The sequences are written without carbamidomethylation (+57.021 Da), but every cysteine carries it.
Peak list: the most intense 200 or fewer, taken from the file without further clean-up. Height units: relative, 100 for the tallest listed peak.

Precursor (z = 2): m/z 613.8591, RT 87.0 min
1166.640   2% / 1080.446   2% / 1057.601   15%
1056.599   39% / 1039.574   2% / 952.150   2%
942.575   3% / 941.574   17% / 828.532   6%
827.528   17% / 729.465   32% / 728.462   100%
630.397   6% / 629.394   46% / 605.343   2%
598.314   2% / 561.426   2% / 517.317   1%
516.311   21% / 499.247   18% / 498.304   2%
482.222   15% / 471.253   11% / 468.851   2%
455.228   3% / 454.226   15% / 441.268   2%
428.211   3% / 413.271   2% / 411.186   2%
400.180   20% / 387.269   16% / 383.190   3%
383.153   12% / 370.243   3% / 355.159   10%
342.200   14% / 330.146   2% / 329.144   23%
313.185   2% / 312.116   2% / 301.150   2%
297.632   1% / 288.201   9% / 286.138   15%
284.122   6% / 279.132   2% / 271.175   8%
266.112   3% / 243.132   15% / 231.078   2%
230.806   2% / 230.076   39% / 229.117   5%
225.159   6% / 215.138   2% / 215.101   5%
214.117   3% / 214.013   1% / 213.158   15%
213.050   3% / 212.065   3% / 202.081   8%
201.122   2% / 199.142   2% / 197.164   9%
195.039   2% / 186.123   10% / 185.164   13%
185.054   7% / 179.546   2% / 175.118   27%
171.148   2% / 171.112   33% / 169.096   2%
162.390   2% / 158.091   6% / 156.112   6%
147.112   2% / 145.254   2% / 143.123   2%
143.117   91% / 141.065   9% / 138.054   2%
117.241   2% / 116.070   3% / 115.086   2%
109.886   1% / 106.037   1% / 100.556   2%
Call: AVDNVVLEVIR 0.99
Modified residues: none; Formula: C54H95N15O17; Bond coverage: 9 of 10; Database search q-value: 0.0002; Protein: Large ribosomal subunit protein eL6 (Bma-rpl-6, A0A0H5SB29); Location: 210-220; Order not fixed by the main ion series: A1-V2
Explained peaks: 143.117 (a2); 158.091 (y1-NH3); 171.112 (b2); 171.148 (int VV-CO); 175.118 (y1); 185.164 (int VL-CO); 186.123 (int NV-CO); 199.142 (int VV); 201.122 (int EV-CO); 202.081 (int DN-CO); 213.158 (int VL); 214.117 (int NV); 215.101 (int VD); 215.138 (int LE-CO); 229.117 (int EV); 230.076 (int DN); 231.078 (int DN iso1); 243.132 (int LE); 271.175 (y2-NH3); 286.138 (b3); 288.201 (y2); 313.185 (int NVV); 329.144 (int VDN); 330.146 (int VDN iso1); 342.200 (int VLE); 370.243 (y3-NH3); 383.153 (b4-NH3); 387.269 (y3); 400.180 (b4); 428.211 (int VDNV); 441.268 (int VVLE); 471.253 (a5); 482.222 (b5-NH3); 498.304 (y4-H2O); 499.247 (b5); 516.311 (y4); 517.317 (y4 iso1); 598.314 (b6); 605.343 (prec-NH3^2+); 629.394 (y5); 630.397 (y5 iso1); 728.462 (y6); 729.465 (y6 iso1); 827.528 (y7); 828.532 (y7 iso1); 941.574 (y8); 942.575 (y8 iso1); 1039.574 (y9-NH3); 1056.599 (y9); 1057.601 (y9 iso1)

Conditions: The biological source of the sample is Brugia malayi. The digest was prepared with trypsin. The measurements used Q Exactive as the mass spectrometer and HCD for fragmentation.